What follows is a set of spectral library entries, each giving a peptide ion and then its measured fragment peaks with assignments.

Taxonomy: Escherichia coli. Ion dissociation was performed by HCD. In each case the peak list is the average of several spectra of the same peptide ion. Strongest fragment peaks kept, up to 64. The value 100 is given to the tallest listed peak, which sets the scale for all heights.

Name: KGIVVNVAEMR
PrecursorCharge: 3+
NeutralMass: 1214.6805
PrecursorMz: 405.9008
mass_to_charge: [84.045, 84.081, 86.097, 87.056, 101.071, 102.055, 104.053, 110.072, 112.087, 119.049, 120.081, 129.102, 130.065, 130.086, 136.076, 141.102, 143.118, 147.113, 157.133, 158.092, 159.092, 169.097, 170.060, 171.149, 173.129, 175.119, 183.149, 185.165, 186.124, 193.097, 197.128, 199.180, 201.087, 201.124, 221.092, 226.119, 244.166, 246.156, 253.094, 268.166, 270.181, 289.132, 299.207, 306.159, 333.221, 361.183, 370.282, 372.225, 377.178, 398.276, 417.191, 435.202, 469.350, 476.256, 495.293, 497.345, 506.239, 576.348, 594.361, 605.307, 611.388, 624.299, 710.458, 719.349]
intensity: [7, 31, 100, 15, 4, 10, 11, 23, 4, 4, 35, 32, 6, 9, 76, 6, 9, 14, 5, 11, 13, 7, 8, 4, 7, 44, 7, 8, 9, 8, 5, 9, 5, 5, 11, 4, 4, 7, 4, 6, 4, 10, 6, 47, 5, 5, 7, 9, 8, 52, 8, 48, 5, 22, 5, 24, 68, 4, 19, 14, 25, 4, 7, 9]
ann: ["immonium E-18", "immonium K-17", "immonium L/I", "immonium N", null, "immonium E", "immonium M", null, "immonium R-17", null, null, null, null, null, null, "b3-18^2", null, null, null, "y1-17", null, "b2-17", null, null, null, "y1", null, null, "b2", null, null, null, "int AE", null, null, null, null, null, null, null, "int GIV", "y2-17", "b3", "y2", null, null, "a4", null, null, "b4", "y3-18", "y3", "a5", null, null, "b5", "y4", null, "b6-17", "y5", "b6", null, "b7", "y6"]
Confidence in the match: secure

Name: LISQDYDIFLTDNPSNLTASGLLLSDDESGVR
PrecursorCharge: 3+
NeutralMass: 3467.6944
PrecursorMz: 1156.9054
mass_to_charge: [244.094, 258.145, 270.109, 331.210, 343.163, 392.182, 394.125, 412.220, 416.214, 418.241, 495.259, 547.285, 557.293, 601.345, 607.278, 609.217, 662.312, 704.290, 767.359, 777.337, 817.373, 835.386, 864.369, 869.371, 879.426, 932.973, 948.470, 957.478, 966.482, 967.461, 975.478, 977.453, 983.461, 1003.497, 1028.581, 1055.617, 1072.526, 1077.531, 1081.551, 1090.537, 1095.536, 1121.554, 1124.564, 1144.579, 1147.595, 1203.625, 1208.617, 1213.573, 1214.574, 1230.649, 1231.623, 1241.700, 1243.633, 1260.640, 1292.636, 1327.687, 1347.675, 1418.716, 1519.762, 1538.734, 1595.835, 1632.845]
intensity: [10, 5, 6, 8, 5, 6, 5, 11, 5, 16, 10, 18, 8, 5, 6, 12, 21, 11, 5, 33, 10, 23, 100, 7, 5, 10, 20, 6, 6, 7, 7, 81, 9, 6, 13, 39, 6, 8, 7, 61, 21, 5, 6, 9, 13, 17, 10, 17, 18, 7, 14, 19, 6, 37, 6, 6, 45, 31, 34, 6, 8, 9]
ann: ["int QD", "int SGL", null, "y3", null, "int YDI", "int DYD", "int PSNL", "int SNLT", "y4", null, "y5", "b5", null, null, null, "y6", null, null, "y7", "b7-18", "b7", "y8", null, null, null, "b8", "y19-17^2", null, null, null, "y9", null, null, null, null, "y10-18", "b9-18", null, "y10", "b9", null, null, null, null, "y11", "b10", null, null, null, null, null, null, "y12", "b11-17", null, "y13", "y14", "y15", "b13", null, "y16"]
Confidence in the match: secure

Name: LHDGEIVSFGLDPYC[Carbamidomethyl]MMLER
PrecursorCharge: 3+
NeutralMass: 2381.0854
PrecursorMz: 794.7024
mass_to_charge: [171.113, 175.119, 183.148, 200.102, 201.087, 201.123, 207.113, 211.144, 215.139, 225.160, 229.117, 233.128, 235.107, 251.150, 261.122, 270.181, 286.139, 303.177, 304.159, 314.171, 327.202, 341.254, 398.239, 417.246, 418.204, 421.151, 433.206, 520.237, 529.278, 548.289, 550.239, 552.243, 565.272, 586.294, 651.305, 665.324, 679.322, 694.311, 764.394, 777.365, 825.354, 833.408, 834.423, 839.352, 851.417, 935.538, 936.021, 940.390, 979.034, 979.551, 997.409, 1002.418, 1055.519, 1071.106, 1071.589, 1099.473, 1183.485, 1184.487, 1185.467, 1214.499, 1283.614, 1294.506, 1382.545, 1509.824]
intensity: [38, 34, 20, 10, 9, 15, 14, 11, 19, 17, 14, 19, 12, 10, 13, 45, 8, 73, 10, 27, 9, 9, 15, 12, 27, 16, 12, 8, 11, 16, 18, 12, 28, 9, 11, 27, 24, 22, 25, 11, 19, 14, 13, 41, 11, 9, 9, 14, 20, 9, 60, 19, 19, 10, 11, 100, 22, 23, 10, 14, 11, 9, 11, 9]
ann: [null, "y1", null, null, null, null, null, null, null, null, null, null, null, "b2", null, null, "int GLD", null, "y2", null, null, null, null, "y3", null, "int PYC[Carbamidomethyl]", "int FGLD", null, null, "y4", "y8^2", "b5", null, null, null, "b6", "y5", null, "b7", null, null, "b8-18", "b8-18 isotope", "y6", "b8", null, null, null, null, null, null, "y7", "b10", null, null, "y8", null, null, null, "y9", "b12", null, null, null]
Confidence in the match: secure

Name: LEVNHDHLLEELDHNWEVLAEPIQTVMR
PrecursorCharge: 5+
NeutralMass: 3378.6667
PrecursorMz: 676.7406
mass_to_charge: [243.136, 244.132, 288.121, 289.134, 306.162, 308.668, 314.174, 339.205, 376.227, 379.212, 405.229, 422.742, 479.746, 506.280, 545.289, 563.364, 583.330, 603.630, 616.329, 617.315, 634.338, 646.381, 656.322, 665.654, 699.334, 708.349, 708.670, 714.411, 722.923, 741.693, 747.422, 777.471, 777.971, 778.457, 781.469, 787.449, 809.430, 826.467, 827.459, 843.989, 844.477, 904.938, 908.506, 941.442, 944.030, 944.528, 997.975, 1000.573, 1001.072, 1018.601, 1048.506, 1049.499, 1053.990, 1062.501, 1078.618, 1089.558, 1098.038, 1103.034, 1103.526, 1112.039, 1168.584, 1204.102, 1268.622, 1557.775]
intensity: [7, 6, 7, 5, 9, 10, 7, 6, 11, 7, 11, 26, 5, 43, 5, 5, 7, 5, 15, 16, 100, 5, 6, 7, 10, 5, 41, 6, 5, 12, 15, 11, 12, 9, 7, 9, 6, 6, 5, 7, 46, 11, 11, 4, 12, 18, 17, 11, 15, 4, 5, 7, 8, 72, 6, 7, 6, 5, 10, 78, 18, 9, 5, 5]
ann: ["b2", null, null, "y2-17", "y2", "y5-18^2", "int LAE", "int PIQ", null, null, "y3", "y7^2", "b8^2", "y4", null, null, null, "b15^3", "y5-18", "y5-17", "y5", null, "b11-18^2", "b16^3", null, null, "b17^3", null, null, "b18^3", "y6", null, null, null, null, null, null, "y7-18", "y7-17", null, "y7", "b15^2", null, "b8-17", null, null, "b16^2", null, null, null, null, null, "b17-17^2", "b17^2", null, "y27^3", null, "b18-18^2", "b18-17^2", "b18^2", "b19^2", "b20^2", "b21^2", "b13"]
Confidence in the match: secure